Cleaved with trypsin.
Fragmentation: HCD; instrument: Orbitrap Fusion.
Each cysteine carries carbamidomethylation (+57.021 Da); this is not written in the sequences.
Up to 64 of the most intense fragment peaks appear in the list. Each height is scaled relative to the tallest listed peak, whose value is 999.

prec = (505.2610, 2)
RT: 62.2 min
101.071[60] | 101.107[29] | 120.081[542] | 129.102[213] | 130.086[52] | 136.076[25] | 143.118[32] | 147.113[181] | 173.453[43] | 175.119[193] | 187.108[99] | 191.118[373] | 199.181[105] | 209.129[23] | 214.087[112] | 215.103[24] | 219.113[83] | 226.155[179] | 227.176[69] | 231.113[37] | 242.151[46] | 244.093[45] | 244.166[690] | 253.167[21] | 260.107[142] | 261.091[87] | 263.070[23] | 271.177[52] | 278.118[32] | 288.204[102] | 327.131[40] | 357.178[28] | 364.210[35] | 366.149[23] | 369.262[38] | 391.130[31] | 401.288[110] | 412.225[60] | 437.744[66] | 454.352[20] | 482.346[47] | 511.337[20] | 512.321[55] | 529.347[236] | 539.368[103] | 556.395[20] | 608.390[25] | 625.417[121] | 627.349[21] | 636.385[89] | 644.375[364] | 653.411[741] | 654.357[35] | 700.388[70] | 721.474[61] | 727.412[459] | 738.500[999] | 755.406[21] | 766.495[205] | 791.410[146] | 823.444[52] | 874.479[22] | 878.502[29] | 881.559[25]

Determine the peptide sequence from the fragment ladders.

The neutral mass calculated from the precursor m/z 505.2610 and charge 2+ is 1008.507 Da.

Stepping through the y ions from the C-terminus, beginning from water plus a proton (19.018):
y1 175.119: +156.101 = R
y2 288.204: +113.085 = L/I
y3 401.288: +113.084 = L/I
y4 529.347: +128.059 = Q
y5 644.375: +115.028 = D
y6 791.410: +147.035 = M(+15.99)
Going from the last y ion to the whole peptide (MH+): 218.10 = a gap (could be A + F, in either order)

b series, N-terminal end first, starting from the mass of a proton (1.007):
b2 219.113: +218.106 = a gap (could be A + F, in either order)
b3 366.149: +147.036 = M(+15.99)

Reading, N- to C-terminus: <218.106>M[Oxidation]DQLLR (unresolved stretches are given as masses). Any L could be I.

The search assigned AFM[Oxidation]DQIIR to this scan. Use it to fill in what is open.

AF weighs 218.106, for the gap of 218.106.
Peptide mass: 1008.506 Da (calculated).

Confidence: 0.99
Labelled peaks: {"y1": 175.12, "y2": 288.20, "y3": 401.29, "y4": 529.35, "y5": 644.38, "y6": 791.41, "b2": 219.11, "b3": 366.15, "y2-NH3": 271.18, "y4-H2O": 511.34, "y4-NH3": 512.32, "y5-NH3": 627.35, "y6-CH4SO": 727.41, "y7-CH4SO": 874.48, "a2": 191.12, "int. DQI": 357.18, "int. M[Oxidation]DQ": 391.13, "immonium Q": 101.07, "immonium F": 120.08}